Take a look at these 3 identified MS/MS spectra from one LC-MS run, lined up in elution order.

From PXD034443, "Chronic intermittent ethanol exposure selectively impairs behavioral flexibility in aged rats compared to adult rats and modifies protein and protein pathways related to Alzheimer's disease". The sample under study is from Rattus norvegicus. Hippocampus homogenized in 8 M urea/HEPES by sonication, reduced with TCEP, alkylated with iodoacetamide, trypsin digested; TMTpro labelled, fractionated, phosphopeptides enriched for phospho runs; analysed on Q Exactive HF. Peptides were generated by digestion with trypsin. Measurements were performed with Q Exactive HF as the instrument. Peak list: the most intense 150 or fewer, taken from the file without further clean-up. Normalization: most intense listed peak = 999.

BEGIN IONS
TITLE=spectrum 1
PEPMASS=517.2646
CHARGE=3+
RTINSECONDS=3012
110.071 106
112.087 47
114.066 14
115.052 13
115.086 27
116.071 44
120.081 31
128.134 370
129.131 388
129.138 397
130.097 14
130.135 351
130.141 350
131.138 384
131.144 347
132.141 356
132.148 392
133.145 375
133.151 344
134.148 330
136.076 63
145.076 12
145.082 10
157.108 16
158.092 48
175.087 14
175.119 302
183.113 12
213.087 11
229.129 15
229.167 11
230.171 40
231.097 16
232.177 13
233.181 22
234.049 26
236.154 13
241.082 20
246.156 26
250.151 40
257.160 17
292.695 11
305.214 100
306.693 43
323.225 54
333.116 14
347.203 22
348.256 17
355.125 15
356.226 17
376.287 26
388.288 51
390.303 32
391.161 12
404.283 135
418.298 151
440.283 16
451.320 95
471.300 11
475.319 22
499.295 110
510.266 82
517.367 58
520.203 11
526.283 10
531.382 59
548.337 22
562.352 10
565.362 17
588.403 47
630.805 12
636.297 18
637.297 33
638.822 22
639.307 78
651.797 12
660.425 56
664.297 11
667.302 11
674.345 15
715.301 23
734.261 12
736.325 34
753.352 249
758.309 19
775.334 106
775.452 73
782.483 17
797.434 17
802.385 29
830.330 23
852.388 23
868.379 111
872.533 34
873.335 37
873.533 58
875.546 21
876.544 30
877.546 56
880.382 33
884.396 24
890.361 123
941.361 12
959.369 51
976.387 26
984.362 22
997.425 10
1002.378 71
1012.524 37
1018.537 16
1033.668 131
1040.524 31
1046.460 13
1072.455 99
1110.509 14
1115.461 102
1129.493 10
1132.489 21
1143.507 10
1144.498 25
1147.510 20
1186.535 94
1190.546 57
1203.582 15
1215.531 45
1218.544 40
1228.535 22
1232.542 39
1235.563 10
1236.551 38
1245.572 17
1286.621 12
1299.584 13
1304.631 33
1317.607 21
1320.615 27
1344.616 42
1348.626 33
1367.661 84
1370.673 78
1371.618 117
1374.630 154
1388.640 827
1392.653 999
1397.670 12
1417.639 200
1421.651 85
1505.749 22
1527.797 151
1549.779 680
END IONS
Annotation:
112.087: Imm-R-NH3
128.134: reporter
129.131: reporter
129.138: reporter
130.135: reporter
130.141: reporter
131.138: reporter
131.144: reporter
132.141: reporter
132.148: reporter
133.145: reporter
133.151: reporter
134.148: reporter
136.076: Imm-Y
157.108: y1-H2O+
158.092: y1-NH3+
175.119: y1+
229.129: y2-NH3+
246.156: y2+
305.214: cleaved tag
347.203: y3+
390.303: a1+
418.298: b1+
510.266: y4+
531.382: b2+
639.307: y5+
660.425: b3+
736.325: y6-NH3+
753.352: y6+
797.434: b4+
873.335: y7-NH3+
890.361: y7+
1002.378: y8-NH3+
1012.524: a6+
1040.524: b6+
1115.461: y9-NH3+
1132.489: y9+
1203.582: b7+
1286.621: b8-H2O+
1304.631: b8+
1549.779: prec+
Leading candidate: [TMTpro]-LIEDNEYTAR, carrying a sodium ion in place of a proton (+21.982 Da) at an undetermined site
Assignment confidence: probable
Neutral mass: 1548.772 Da

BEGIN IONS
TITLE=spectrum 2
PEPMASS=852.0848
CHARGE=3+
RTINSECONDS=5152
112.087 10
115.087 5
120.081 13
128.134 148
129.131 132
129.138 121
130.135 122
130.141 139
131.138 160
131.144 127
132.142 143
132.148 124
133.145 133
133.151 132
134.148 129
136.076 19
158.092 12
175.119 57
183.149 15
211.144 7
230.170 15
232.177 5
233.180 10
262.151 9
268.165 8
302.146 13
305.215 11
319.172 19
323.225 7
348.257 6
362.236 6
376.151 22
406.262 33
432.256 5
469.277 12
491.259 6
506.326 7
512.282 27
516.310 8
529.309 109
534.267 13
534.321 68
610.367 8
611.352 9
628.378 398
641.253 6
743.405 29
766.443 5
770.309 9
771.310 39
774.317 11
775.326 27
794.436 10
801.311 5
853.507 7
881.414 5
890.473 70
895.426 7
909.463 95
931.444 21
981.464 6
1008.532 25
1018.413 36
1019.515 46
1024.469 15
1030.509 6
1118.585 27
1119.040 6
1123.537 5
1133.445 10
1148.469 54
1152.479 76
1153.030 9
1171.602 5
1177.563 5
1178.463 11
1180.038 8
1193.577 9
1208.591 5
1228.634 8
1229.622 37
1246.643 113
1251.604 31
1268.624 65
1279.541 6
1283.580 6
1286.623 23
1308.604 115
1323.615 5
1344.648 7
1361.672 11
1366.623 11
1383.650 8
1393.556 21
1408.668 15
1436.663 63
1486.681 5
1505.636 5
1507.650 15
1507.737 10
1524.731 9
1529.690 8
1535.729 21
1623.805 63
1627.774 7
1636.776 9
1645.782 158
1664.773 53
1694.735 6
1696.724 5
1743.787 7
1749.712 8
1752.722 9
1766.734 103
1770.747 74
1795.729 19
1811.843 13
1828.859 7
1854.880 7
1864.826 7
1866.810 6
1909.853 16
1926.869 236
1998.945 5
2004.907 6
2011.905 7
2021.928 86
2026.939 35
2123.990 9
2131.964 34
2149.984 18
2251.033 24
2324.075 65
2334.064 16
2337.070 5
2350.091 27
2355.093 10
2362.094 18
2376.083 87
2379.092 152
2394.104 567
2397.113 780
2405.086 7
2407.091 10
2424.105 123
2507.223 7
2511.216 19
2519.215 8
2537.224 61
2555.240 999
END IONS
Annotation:
112.087: Imm-R-NH3
120.081: Imm-F
128.134: reporter
129.131: reporter
129.138: reporter
130.135: reporter
130.141: reporter
131.138: reporter
131.144: reporter
132.142: reporter
132.148: reporter
133.145: reporter
133.151: reporter
134.148: reporter
136.076: Imm-Y
158.092: y1-NH3+
175.119: y1+
262.151: y2+
268.165: int. PIG
302.146: y3-NH3+
305.215: cleaved tag
319.172: y3+
406.262: b1+
432.256: y4+
506.326: a2+
512.282: y5-NH3+
516.310: b2-H2O+
529.309: y5+
534.321: b2+
610.367: y6-H2O+
611.352: y6-NH3+
628.378: y6+
743.405: y7+
766.443: a4+
794.436: b4+
890.473: y8+
931.444: b5+
1019.515: y9+
1030.509: b6+
1118.585: y10+
1193.577: b7+
1228.634: y11-H2O+
1229.622: y11-NH3+
1246.643: y11+
1308.604: b8+
1344.648: y12-NH3+
1361.672: y12+
1408.668: a9+
1436.663: b9+
1507.737: a10+
1524.731: y13+
1535.729: b10+
1623.805: y14+
1636.776: a11+
1664.773: b11+
1743.787: y15-NH3+
1811.843: b12+
1909.853: b13-NH3+
1926.869: b13+
2131.964: y18-NH3+
Leading candidate: [TMTpro]-TQPYDVYDQVEFDVPIGSR plus a sodium ion in place of a proton (+21.982 Da), site not determined
Assignment confidence: probable
Protein match: NADH dehydrogenase [ubiquinone] iron-sulfur protein 2, mitochondrial (Ndufs2, Q641Y2); Neutral mass: 2553.233 Da

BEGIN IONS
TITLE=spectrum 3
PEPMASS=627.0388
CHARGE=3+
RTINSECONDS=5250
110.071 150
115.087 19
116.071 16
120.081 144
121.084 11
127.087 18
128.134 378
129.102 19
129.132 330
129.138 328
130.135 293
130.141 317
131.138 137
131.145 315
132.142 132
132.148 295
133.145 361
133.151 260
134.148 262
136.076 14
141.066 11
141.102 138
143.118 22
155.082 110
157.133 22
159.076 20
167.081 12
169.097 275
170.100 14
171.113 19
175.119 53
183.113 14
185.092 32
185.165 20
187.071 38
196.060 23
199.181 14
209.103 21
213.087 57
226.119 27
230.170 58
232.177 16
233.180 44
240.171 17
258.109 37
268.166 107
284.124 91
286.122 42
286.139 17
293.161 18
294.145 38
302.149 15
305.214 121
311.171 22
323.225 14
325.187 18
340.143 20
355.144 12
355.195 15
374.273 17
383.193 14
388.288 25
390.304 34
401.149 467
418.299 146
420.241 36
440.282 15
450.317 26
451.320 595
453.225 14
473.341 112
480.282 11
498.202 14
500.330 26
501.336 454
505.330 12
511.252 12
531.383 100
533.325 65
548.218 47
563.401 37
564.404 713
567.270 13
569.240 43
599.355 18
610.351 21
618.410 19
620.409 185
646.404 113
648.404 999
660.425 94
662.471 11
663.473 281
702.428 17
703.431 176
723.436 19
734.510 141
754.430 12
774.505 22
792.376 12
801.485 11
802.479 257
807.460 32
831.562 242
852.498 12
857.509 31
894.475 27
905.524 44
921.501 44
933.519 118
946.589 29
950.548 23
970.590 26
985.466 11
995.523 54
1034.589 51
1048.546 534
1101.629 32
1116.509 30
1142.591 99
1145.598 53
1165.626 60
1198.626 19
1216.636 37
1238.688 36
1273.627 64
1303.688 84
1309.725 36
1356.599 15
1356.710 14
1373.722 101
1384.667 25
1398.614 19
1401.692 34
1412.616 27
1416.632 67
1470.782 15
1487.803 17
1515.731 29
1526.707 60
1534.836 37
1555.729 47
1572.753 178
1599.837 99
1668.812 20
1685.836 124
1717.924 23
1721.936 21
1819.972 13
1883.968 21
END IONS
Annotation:
120.081: Imm-F
121.084: Imm-F 13C
127.087: int. PG-CO
128.134: reporter
129.132: reporter
129.138: reporter
130.135: reporter
130.141: reporter
131.138: reporter
131.145: reporter
132.142: reporter
132.148: reporter
133.145: reporter
133.151: reporter
134.148: reporter
141.102: int. PA-CO
143.118: int. AV-CO
155.082: int. PG
169.097: int. PA
170.100: int. PA 13C
171.113: int. AV
185.092: int. DP-CO
213.087: int. DP
268.166: int. PAV
284.124: int. DPA
286.122: int. PGM
302.149: int. FPG
305.214: cleaved tag
374.273: a1+
383.193: int. DPAV
401.149: int. PGMD
451.320: y1+
473.341: a2+
498.202: int. PGMDP
501.336: b2+
564.404: y2+
569.240: int. PGMDPA
620.409: a3+
648.404: b3+
663.473: y3+
734.510: y4+
802.479: b5+
831.562: y5+
905.524: a6+
933.519: b6+
946.589: y6+
1048.546: b7+
1145.598: b8+
1198.626: b9-H2O+
1216.636: b9+
Leading candidate: [TMTpro]-PVFPGMDPAVLK[TMTpro]
Assignment confidence: secure
Molecular formula: C76[13C]14H145N15[15N]4O21S; Monoisotopic mass: 1878.0934 Da; Intensity explained: 73%; Protein match: KIAA1671 homolog (Kiaa1671, A0A0G2JZ88); Neutral mass: 1878.095 Da